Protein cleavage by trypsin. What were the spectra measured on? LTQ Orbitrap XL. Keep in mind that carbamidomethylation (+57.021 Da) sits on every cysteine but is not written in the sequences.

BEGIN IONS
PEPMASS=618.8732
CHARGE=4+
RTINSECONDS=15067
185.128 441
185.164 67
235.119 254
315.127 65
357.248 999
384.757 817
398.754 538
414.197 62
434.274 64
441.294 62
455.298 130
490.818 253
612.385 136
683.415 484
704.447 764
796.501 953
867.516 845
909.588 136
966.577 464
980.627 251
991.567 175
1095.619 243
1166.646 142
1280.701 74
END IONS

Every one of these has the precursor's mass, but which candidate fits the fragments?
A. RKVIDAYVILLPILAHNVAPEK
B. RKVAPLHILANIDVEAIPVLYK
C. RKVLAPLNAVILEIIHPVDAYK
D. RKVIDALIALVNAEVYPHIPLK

D fits best. Count of matched b and y ions: 2 for A, 0 for B, 0 for C and 15 for D.

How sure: near certain, 99%
Peak labels:
- y3, 357.25
- b7, 796.50
- y7, 867.52
- y6, 704.45
- b7^2+, 398.75
- b6, 683.42
- y8, 966.58
- int AL, 185.13
- int PH, 235.12
- b9^2+, 490.82
- b9, 980.63
- y9, 1095.62
- y10, 1166.65
- b5, 612.39
- b8, 909.59
- b8^2+, 455.30
- y11, 1280.70
- int VNAE, 414.20